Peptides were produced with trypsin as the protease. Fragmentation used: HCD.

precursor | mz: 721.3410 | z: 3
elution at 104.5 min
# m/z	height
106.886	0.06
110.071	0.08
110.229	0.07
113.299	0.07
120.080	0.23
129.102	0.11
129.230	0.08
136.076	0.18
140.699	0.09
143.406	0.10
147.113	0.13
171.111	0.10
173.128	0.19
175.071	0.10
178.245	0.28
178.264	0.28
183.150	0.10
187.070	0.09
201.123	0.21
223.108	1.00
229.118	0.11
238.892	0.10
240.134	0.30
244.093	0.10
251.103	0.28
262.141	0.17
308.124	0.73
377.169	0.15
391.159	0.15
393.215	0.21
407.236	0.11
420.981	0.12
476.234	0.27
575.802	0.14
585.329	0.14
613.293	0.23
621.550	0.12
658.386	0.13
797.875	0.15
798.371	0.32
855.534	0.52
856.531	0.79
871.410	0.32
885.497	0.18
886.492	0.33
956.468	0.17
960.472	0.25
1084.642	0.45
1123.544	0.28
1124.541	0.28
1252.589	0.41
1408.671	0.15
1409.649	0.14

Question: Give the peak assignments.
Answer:
147.113,y(1)
262.141,y(2)
377.169,y(3)
476.234,y(4)
613.293,y(5)
960.472,y(8)
1123.544,y(9)
1252.589,y(10)
1408.671,y(12)
797.875,y(14)²⁺
871.410,y(15)²⁺
956.468,y(17)²⁺
251.103,b(2)
308.124,b(3)
129.102,y(1)-H2O
223.108,a(2)
201.123,int VE-CO
229.118,int VE
244.093,int GEG
110.071,imm(H)
120.080,imm(F)
136.076,imm(Y)
1124.541,y(9) 13C

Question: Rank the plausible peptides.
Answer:
1. SYGIFGEGVEYSFLHVDDK, probability 0.99